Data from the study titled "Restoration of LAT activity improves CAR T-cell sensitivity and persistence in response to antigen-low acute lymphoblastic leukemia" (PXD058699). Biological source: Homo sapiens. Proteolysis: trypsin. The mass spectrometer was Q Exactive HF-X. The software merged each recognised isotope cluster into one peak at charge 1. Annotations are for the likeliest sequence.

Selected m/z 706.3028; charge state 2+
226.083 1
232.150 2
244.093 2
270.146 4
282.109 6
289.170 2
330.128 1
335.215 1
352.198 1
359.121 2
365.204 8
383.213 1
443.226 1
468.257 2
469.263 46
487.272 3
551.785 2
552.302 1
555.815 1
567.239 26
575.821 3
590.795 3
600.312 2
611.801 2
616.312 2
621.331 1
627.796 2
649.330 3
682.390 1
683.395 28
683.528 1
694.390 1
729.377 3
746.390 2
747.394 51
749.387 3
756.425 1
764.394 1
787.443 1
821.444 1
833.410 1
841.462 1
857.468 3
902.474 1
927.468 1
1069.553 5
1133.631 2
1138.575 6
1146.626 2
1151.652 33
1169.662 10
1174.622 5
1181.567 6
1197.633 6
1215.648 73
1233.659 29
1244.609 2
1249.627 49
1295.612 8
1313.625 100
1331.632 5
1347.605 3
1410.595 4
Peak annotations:
335.215 y_3
747.394 y_7
1244.609 y_11
330.128 b_2
683.395 y_7-CH4SO
927.468 y_9-H3PO4
1146.626 y_11-H3PO4
232.150 b_2-H3PO4
289.170 b_3-H3PO4
567.239 b_5-H3PO4
Sequences that fit:
#1 S(ph)R(+6)GPT(ph)PPAM(ox)GPR(+6) 0.90
PTMs: phosphorylation on S1, a heavy SILAC label on R2, phosphorylation on T5, oxidation on M9 and a heavy SILAC label on R12; Error: -0.6 ppm; Intensity explained: 20%; Protein's organism: Homo sapiens; Observed mass: 1410.591 Da